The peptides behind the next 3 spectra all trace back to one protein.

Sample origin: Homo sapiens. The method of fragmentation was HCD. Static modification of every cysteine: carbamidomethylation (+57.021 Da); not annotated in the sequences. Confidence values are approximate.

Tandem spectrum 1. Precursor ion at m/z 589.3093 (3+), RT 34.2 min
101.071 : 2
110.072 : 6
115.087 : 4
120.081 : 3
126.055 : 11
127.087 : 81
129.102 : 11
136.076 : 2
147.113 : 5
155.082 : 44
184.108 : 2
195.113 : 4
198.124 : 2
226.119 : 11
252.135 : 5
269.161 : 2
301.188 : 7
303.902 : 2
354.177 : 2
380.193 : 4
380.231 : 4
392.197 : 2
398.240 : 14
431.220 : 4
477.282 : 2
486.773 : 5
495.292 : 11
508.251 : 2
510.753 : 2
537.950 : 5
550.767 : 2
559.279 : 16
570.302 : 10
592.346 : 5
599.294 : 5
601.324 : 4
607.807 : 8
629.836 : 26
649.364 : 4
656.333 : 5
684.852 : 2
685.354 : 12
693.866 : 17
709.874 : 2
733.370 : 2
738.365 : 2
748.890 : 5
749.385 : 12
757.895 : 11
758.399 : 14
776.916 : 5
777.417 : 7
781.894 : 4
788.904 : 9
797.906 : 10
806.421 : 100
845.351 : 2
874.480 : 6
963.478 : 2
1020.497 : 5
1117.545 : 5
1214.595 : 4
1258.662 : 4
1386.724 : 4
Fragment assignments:
| m/z | ion |
|---|---|
| 147.113 | y1+ |
| 301.188 | y3+ |
| 398.240 | y4+ |
| 495.292 | y5+ |
| 592.346 | y6+ |
| 649.364 | y7+ |
| 874.480 | y9+ |
| 601.324 | y12++ |
| 1258.662 | y13+ |
| 629.836 | y13++ |
| 1386.724 | y14+ |
| 693.866 | y14++ |
| 757.895 | y15++ |
| 806.421 | y16++ |
| 537.950 | y16+++ |
| 570.302 | y17+++ |
| 155.082 | b2+ |
| 252.135 | b3+ |
| 380.193 | b4+ |
| 508.251 | b5+ |
| 1117.545 | b11+ |
| 559.279 | b11++ |
| 733.370 | b15++ |
| 781.894 | b16++ |
| 129.102 | y1-H2O+ |
| 380.231 | y4-H2O+ |
| 685.354 | y14-NH3++ |
| 749.385 | y15-NH3++ |
| 797.906 | y16-NH3++ |
| 550.767 | b11-NH3++ |
| 127.087 | a2+ |
| 195.113 | internal PP |
| 198.124 | internal PQ-CO |
| 226.119 | internal PQ |
| 354.177 | internal PQQ |
| 101.071 | Imm-Q |
| 758.399 | y15++ 13C |
Candidate: GPPQQGGNRPQGPPPPGK
Certainty: very high
Competing matches: n/a

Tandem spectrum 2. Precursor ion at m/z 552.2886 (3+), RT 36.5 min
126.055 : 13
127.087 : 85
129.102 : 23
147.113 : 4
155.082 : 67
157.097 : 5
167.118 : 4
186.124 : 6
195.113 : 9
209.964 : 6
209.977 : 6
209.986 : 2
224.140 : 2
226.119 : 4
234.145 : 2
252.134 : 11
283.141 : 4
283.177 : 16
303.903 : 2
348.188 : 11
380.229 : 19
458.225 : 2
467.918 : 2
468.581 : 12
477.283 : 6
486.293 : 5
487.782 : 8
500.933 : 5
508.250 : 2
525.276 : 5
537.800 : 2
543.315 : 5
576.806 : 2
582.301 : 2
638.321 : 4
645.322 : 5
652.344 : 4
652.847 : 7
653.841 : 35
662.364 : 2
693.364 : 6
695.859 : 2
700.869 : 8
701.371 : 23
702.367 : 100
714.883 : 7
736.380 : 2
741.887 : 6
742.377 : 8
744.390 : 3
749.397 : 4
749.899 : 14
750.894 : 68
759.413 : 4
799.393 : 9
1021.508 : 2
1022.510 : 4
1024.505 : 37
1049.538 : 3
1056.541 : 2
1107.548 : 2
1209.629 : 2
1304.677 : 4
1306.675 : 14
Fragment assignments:
| m/z | ion |
|---|---|
| 147.113 | y1+ |
| 234.145 | y2+ |
| 348.188 | y4+ |
| 645.322 | y7+ |
| 742.377 | y8+ |
| 799.393 | y9+ |
| 1024.505 | y11+ |
| 576.806 | y12++ |
| 1209.629 | y13+ |
| 1306.675 | y14+ |
| 653.841 | y14++ |
| 702.367 | y15++ |
| 468.581 | y15+++ |
| 750.894 | y16++ |
| 500.933 | y16+++ |
| 155.082 | b2+ |
| 252.134 | b3+ |
| 129.102 | y1-H2O+ |
| 693.364 | y15-H2O++ |
| 741.887 | y16-H2O++ |
| 127.087 | a2+ |
| 224.140 | a3+ |
| 167.118 | internal PP-CO |
| 186.124 | internal GK |
| 195.113 | internal PP |
| 226.119 | internal PQ |
| 283.141 | internal PQG |
| 283.177 | internal PGK |
| 380.229 | internal PPGK |
| 477.283 | internal PPPGK |
Candidate: GPPPPGKPQGPPAQ[Deamidated]GGSK
Certainty: very high
Competing matches: n/a

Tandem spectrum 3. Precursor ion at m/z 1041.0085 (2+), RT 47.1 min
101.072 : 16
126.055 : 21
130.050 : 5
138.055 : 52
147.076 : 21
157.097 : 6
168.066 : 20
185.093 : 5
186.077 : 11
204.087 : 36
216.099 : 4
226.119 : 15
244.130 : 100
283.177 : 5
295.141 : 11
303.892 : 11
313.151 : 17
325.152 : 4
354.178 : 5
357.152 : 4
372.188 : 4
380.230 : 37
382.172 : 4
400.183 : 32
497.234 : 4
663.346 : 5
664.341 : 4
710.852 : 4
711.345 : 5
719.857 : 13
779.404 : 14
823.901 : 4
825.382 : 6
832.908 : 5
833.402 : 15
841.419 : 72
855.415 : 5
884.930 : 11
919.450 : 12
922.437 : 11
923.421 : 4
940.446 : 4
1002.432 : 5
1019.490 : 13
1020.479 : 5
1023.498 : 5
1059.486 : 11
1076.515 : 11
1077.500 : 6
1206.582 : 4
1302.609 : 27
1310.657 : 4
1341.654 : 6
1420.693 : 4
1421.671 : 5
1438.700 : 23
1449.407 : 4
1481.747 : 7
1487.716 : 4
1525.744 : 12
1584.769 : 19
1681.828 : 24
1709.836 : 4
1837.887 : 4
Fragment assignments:
| m/z | ion |
|---|---|
| 147.076 | y1+ |
| 244.130 | y2+ |
| 372.188 | y3+ |
| 825.382 | y8+ |
| 922.437 | y9+ |
| 1019.490 | y10+ |
| 1076.515 | y11+ |
| 1302.609 | y13+ |
| 1487.716 | y15+ |
| 1584.769 | y16+ |
| 1681.828 | y17+ |
| 841.419 | y17++ |
| 884.930 | y18++ |
| 185.093 | b2+ |
| 313.151 | b3+ |
| 400.183 | b4+ |
| 497.234 | b5+ |
| 779.404 | b8+ |
| 1481.747 | b15+ |
| 1709.836 | b18+ |
| 855.415 | b18++ |
| 1837.887 | b19+ |
| 919.450 | b19++ |
| 130.050 | y1-NH3+ |
| 226.119 | y2-H2O+ |
| 354.178 | y3-H2O+ |
| 1059.486 | y11-NH3+ |
| 832.908 | y17-NH3++ |
| 940.446 | y19-NH3++ |
| 295.141 | b3-H2O+ |
| 382.172 | b4-H2O+ |
| 157.097 | a2+ |
| 216.099 | internal QS |
| 283.177 | internal PGK |
| 357.152 | internal QGGN |
| 380.230 | internal PPGK |
| 101.072 | Imm-Q |
Candidate: SPQSPPGKPQ[Deamidated]GPPPQGGNQPQ
Certainty: very high
Competing matches: n/a

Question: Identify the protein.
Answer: Basic salivary proline-rich protein 1 (PRB1, P04280).

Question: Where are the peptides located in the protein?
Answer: GPPQQGGNRPQGPPPPGK (242-259), SPQSPPGKPQGPPPQGGNQPQ (272-292), GPPPPGKPQGPPAQGGSK (314-331).

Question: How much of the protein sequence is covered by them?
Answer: Together they cover 57 out of 392 residues (15%).